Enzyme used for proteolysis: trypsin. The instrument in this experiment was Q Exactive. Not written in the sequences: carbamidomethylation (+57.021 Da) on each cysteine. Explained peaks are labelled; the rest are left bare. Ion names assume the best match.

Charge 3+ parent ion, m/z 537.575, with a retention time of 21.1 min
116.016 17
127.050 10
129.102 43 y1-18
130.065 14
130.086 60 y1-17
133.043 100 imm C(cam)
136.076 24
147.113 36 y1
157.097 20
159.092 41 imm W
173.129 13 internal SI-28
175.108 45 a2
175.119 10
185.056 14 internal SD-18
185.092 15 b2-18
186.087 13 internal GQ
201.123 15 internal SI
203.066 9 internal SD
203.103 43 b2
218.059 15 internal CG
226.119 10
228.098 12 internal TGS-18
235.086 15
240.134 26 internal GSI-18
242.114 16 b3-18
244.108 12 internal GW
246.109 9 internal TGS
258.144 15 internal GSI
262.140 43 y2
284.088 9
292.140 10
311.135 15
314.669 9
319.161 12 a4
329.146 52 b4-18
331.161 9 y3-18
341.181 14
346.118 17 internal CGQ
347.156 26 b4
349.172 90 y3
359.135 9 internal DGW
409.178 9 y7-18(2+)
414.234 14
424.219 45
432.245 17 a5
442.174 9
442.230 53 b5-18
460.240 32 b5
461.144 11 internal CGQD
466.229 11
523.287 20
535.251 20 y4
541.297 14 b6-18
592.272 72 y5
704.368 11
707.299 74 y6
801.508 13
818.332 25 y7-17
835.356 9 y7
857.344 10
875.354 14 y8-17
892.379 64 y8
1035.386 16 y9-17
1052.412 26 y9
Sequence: TTGSIVCGQDGWSDK
Probability correct: 0.99
PTMs: only the fixed ones
Theoretical neutral mass: 1609.7042 Da
Explained intensity: 80%
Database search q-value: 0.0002
Measured neutral mass: 1609.703 Da